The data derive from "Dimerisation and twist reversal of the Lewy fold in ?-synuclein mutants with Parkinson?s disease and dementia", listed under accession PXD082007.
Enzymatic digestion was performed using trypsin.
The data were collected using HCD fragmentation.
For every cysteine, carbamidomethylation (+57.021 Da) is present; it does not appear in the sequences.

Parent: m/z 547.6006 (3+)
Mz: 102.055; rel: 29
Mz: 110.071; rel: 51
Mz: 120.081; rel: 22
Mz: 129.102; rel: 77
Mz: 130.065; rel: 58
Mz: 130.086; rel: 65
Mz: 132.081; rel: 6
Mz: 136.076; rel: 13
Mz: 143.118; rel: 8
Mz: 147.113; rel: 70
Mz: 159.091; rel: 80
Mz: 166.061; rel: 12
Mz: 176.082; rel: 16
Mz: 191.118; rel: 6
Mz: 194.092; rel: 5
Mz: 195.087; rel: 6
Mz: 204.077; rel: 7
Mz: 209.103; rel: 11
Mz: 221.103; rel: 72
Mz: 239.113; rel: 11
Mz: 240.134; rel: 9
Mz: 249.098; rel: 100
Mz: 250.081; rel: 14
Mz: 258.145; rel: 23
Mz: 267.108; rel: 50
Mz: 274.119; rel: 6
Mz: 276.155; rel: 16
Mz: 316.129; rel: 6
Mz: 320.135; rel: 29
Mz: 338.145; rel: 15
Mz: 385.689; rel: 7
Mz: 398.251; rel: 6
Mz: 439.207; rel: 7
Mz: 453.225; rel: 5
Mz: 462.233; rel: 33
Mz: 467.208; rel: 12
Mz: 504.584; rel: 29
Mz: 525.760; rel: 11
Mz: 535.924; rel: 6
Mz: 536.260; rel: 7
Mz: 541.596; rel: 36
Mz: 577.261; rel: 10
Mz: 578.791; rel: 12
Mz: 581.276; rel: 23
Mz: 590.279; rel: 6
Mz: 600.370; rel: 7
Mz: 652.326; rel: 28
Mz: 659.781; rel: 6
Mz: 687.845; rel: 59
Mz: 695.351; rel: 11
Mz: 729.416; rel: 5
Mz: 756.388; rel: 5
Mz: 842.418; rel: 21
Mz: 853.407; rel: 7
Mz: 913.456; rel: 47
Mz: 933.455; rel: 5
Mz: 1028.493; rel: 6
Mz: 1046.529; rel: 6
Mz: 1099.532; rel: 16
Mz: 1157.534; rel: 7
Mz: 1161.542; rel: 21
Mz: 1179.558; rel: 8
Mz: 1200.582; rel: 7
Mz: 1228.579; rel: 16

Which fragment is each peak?
102.055 a1; 110.071 imm. H; 120.081 imm. F; 129.102 y1-H2O; 130.086 y1-NH3; 136.076 imm. Y; 147.113 y1; 159.091 imm. W; 209.103 internal HA; 239.113 a2; 249.098 b2-H2O; 258.145 y2-H2O; 267.108 b2; 276.155 y2; 316.129 internal WE; 320.135 b3-H2O; 338.145 b3; 385.689 b6-H2O++; 462.233 y3; 467.208 b4-H2O; 504.584 y11+++; 541.596 precursor-H2O+++; 577.261 y4; 578.791 y8++; 581.276 b9-H2O++; 590.279 b9++; 652.326 y9++; 687.845 y10++; 853.407 y6; 1161.542 b9-H2O; 1179.558 b9

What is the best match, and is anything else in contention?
{"EHAFFRYIDWEK": 0.99}